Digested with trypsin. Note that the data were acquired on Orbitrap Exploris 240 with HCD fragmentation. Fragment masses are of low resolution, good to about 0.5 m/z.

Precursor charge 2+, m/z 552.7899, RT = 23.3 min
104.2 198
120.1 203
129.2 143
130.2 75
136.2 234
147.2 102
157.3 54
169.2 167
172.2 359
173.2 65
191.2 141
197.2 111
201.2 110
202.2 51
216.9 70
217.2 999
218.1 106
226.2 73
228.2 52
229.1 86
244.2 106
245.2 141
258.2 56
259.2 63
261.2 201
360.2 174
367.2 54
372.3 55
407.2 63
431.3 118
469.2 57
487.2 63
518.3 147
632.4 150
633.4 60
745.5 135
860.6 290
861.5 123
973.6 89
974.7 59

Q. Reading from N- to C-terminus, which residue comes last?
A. Lysine, i.e. K.

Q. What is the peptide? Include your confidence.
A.
1. MLDLNSGLNK	99%

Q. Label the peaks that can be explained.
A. 129.2: y1-H2O; 147.2: y1; 217.2: a2; 228.2: b2-NH3; 244.2: y2-NH3; 245.2: b2; 261.2: y2; 360.2: b3; 431.3: y4; 487.2: y9 2+; 518.3: y5; 632.4: y6; 633.4: y6 M+1; 745.5: y7; 860.6: y8; 861.5: y8 M+1; 973.6: y9; 974.7: y9 M+1